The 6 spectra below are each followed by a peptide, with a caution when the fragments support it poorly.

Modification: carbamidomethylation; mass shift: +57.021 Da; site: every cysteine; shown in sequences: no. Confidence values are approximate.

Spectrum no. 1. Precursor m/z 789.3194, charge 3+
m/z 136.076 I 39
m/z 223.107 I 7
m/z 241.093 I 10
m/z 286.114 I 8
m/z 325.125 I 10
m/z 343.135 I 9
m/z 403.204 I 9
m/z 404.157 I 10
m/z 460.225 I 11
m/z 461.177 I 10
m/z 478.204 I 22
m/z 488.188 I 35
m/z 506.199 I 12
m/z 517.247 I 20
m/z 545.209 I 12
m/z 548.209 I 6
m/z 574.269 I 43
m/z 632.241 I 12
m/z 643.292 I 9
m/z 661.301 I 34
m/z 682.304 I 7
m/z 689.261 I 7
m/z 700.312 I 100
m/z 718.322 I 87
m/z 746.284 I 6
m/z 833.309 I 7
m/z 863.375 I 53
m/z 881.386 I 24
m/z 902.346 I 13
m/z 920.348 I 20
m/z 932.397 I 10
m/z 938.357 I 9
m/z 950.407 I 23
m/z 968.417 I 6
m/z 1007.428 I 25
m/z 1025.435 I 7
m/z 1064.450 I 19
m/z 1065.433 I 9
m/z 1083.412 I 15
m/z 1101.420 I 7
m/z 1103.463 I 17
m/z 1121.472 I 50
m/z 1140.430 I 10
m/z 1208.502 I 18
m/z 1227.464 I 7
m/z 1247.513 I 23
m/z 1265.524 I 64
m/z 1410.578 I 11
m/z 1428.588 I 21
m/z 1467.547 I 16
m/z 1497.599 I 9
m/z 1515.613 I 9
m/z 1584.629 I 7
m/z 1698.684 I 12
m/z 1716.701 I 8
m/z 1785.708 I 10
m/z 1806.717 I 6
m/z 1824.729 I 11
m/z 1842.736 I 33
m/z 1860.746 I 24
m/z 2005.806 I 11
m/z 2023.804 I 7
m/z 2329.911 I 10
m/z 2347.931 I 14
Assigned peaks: y5 (403.204) | y6 (460.225) | y7 (517.247) | y8 (574.269) | y9 (661.301) | y10 (718.322) | y11 (881.386) | y12 (950.407) | y13 (1007.428) | y14 (1064.450) | y15 (1121.472) | y16 (1208.502) | y17 (1265.524) | y18 (1428.588) | y19 (1515.613) | y22 (1716.701) | y24 (1860.746) | y25 (2023.804) | b5 (286.114) | b6 (343.135) | b7 (506.199) | b13 (938.357) | b14 (1101.420) | y9-H2O (643.292) | y10-H2O (700.312) | y11-H2O (863.375) | y12-H2O (932.397) | y15-H2O (1103.463) | y17-H2O (1247.513) | y18-H2O (1410.578) | y19-H2O (1497.599) | y20-H2O (1584.629) | y22-H2O (1698.684) | y23-H2O (1785.708) | y24-H2O (1842.736) | y25-H2O (2005.806) | b6-H2O (325.125) | b7-H2O (488.188) | b8-H2O (545.209) | b9-H2O (632.241) | b10-H2O (689.261) | b11-H2O (746.284) | b12-H2O (833.309) | b13-H2O (920.348) | b14-H2O (1083.412) | b15-H2O (1140.430) | b16-H2O (1227.464) | b20-H2O (1467.547) | a7 (478.204) | GGGS[Dehydrated] internal (241.093) | immonium Y (136.076)
Top candidate: GGGGGGYGSGGSSYGSGGGS[Dehydrated]YGSGGGGGGGR (70%); GGGGGGYGSGGSSYGSGGGSYGS[Dehydrated]GGGGGGGR (15%)
Too few site-determining ions to place the modification firmly.
Organism: Homo sapiens
Observed mass: 2364.936 Da

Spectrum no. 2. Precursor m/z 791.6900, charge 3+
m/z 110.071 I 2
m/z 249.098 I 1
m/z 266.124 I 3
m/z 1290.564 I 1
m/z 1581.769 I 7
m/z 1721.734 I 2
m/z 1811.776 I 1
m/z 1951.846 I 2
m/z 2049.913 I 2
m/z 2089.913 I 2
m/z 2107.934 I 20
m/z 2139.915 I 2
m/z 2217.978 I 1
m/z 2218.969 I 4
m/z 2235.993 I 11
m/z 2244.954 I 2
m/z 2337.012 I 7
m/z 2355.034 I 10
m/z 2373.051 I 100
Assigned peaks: y16 (1721.734) | y18 (1951.846) | y20 (2107.934) | y21 (2235.993) | b2 (266.124) | b12 (1290.564) | b17 (1811.776) | b20 (2139.915) | y20-H2O (2089.913) | y21-H2O (2217.978) | y21-NH3 (2218.969) | b2-NH3 (249.098) | precursor (2373.051) | immonium H (110.071)
Top candidate: HQGVMVGMGQKDSYVGDEAQSK with a sodium ion in place of a proton (+21.982 Da) (unlocalised) (40%)
Observed mass: 2372.048 Da

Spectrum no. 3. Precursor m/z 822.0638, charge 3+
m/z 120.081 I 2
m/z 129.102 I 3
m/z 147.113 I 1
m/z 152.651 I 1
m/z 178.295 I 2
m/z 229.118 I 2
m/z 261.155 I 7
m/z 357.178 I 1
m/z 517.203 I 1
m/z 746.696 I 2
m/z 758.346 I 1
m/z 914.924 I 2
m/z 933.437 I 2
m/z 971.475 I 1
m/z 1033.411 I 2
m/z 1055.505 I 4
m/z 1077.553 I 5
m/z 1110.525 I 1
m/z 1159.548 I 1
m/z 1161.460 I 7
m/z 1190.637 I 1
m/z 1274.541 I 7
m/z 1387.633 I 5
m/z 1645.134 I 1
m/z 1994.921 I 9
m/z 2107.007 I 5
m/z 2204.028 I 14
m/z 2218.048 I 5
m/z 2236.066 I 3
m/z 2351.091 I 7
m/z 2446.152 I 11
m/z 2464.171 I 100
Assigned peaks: y1 (147.113) | y2 (261.155) | y9 (1077.553) | y10 (1190.637) | y15++ (933.437) | y16 (1994.921) | y18 (2236.066) | y19 (2351.091) | b2 (229.118) | b3 (357.178) | b8 (1033.411) | b8++ (517.203) | b9 (1161.460) | b10 (1274.541) | b11 (1387.633) | b12++ (758.346) | b15++ (914.924) | b16++ (971.475) | b18 (2204.028) | b19++ (1159.548) | y1-H2O (129.102) | y18-H2O (2218.048) | precursor (2464.171) | immonium F (120.081)
Top candidate: IDQLECDHQLIQEALIFDNK with a sodium ion in place of a proton (+21.982 Da) (unlocalised) (90%)
Organism: Mus musculus
Observed mass: 2463.170 Da

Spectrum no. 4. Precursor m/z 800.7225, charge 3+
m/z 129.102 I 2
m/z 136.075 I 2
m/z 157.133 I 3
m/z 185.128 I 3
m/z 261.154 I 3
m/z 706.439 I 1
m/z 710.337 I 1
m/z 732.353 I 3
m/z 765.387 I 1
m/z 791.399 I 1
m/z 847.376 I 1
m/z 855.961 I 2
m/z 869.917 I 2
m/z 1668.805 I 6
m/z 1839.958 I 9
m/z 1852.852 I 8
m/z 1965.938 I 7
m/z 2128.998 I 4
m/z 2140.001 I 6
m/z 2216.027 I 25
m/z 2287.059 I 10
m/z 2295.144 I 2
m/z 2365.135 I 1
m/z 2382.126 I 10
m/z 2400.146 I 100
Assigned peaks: y16 (1852.852) | y17 (1965.938) | y18 (2128.998) | y18+++ (710.337) | y19 (2216.027) | y20 (2287.059) | b2 (185.128) | y1-H2O (129.102) | a2 (157.133) | precursor (2400.146) | immonium Y (136.075)
Top candidate: LASYLDKVRALEEANADLEVK with an iron(III) ion in place of three protons (+52.911 Da) (unlocalised) (40%)
Observed mass: 2399.146 Da

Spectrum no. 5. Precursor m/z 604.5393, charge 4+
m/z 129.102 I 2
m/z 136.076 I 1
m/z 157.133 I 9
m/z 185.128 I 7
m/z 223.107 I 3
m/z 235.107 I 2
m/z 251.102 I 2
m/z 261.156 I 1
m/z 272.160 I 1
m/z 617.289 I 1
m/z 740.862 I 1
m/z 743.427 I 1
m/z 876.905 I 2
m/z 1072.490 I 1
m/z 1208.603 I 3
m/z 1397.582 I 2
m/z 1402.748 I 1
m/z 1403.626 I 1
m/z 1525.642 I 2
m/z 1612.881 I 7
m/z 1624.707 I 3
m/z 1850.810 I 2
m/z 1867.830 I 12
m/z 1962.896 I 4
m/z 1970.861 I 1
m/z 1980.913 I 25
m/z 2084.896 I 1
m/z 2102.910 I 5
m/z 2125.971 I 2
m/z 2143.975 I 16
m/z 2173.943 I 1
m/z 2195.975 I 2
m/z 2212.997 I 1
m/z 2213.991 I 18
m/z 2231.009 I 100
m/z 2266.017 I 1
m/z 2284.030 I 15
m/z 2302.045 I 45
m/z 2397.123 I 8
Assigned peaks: y2 (261.156) | y12 (1397.582) | y13 (1525.642) | y14 (1624.707) | y15++ (876.905) | y16 (1867.830) | y17 (1980.913) | y18 (2143.975) | y18++ (1072.490) | y19 (2231.009) | y20 (2302.045) | b2 (185.128) | b3 (272.160) | y1-H2O (129.102) | y16-NH3 (1850.810) | y17-H2O (1962.896) | y18-H2O (2125.971) | y19-H2O (2212.997) | y19-NH3 (2213.991) | y20-H2O (2284.030) | a2 (157.133) | SY-CO internal (223.107) | SY internal (251.102) | immonium Y (136.076)
Top candidate: LASYLDKVQALEEANNDLENK with a calcium ion in place of two protons (+37.947 Da); the site is not settled (90%)
Organism: Homo sapiens
Observed mass: 2414.128 Da

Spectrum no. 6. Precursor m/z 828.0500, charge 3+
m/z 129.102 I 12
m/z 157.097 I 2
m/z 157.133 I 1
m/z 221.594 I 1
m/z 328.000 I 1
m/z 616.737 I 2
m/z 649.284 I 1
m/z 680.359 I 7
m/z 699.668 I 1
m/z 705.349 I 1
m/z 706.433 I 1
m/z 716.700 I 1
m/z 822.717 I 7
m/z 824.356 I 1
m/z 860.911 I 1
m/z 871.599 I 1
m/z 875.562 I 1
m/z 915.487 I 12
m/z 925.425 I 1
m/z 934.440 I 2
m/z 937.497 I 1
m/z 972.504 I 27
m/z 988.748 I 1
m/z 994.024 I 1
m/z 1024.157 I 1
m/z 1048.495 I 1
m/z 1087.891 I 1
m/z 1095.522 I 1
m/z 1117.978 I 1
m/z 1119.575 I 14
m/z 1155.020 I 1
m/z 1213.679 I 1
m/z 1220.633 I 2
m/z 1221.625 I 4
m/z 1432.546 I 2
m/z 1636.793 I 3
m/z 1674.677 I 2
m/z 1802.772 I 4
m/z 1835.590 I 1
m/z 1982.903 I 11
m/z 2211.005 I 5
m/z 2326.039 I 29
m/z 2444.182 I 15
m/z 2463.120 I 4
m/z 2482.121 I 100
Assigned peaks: y6 (680.359) | y8 (937.497) | y15++ (860.911) | y16++ (934.440) | y17 (1982.903) | y18++ (1048.495) | y19 (2211.005) | y20 (2326.039) | b2 (157.097) | b13 (1432.546) | b15 (1674.677) | b16 (1802.772) | a2 (129.102) | precursor (2482.121)
Top candidate: GVDDLDFFIGDEAIEKPTYATK + a calcium ion in place of two protons (+37.947 Da) (site open) (90%)
Organism: Mus musculus
Observed mass: 2481.128 Da

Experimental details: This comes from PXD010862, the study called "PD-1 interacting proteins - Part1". Organism of origin: Mus musculus. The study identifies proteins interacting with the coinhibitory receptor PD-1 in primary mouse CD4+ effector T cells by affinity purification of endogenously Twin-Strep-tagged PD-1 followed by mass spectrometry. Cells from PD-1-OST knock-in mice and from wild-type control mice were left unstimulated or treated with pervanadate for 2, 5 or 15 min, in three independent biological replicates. Digest: trypsin. Measurements were performed with Orbitrap Fusion Lumos as the instrument. Where isotope peaks gave a fragment's charge, it was converted to its singly charged m/z.